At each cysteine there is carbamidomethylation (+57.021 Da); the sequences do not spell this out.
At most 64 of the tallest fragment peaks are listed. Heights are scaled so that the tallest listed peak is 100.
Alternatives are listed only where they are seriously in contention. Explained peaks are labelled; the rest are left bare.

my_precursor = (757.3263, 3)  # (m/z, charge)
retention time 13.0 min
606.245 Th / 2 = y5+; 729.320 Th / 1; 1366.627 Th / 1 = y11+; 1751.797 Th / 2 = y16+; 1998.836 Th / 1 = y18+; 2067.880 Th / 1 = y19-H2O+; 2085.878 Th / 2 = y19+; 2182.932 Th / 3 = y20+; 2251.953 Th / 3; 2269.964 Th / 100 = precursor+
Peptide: SPSSCGGAAEEINKEFPDSCK, 0.90
Formula: C92H144N26O37S2; Calculated mass: 2268.9627 Da; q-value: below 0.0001; Protein's organism: Akkermansia muciniphila; Observed mass: 2268.957 Da

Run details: The biological source of the sample is Akkermansia muciniphila ATCC BAA-835. Sample conditions: strain: ATCC BAA-835; treatment: monoculture; medium: BHI base medium; material: cell pellet; time: 24 h. Protease used: trypsin. Data were collected on timsTOF Pro.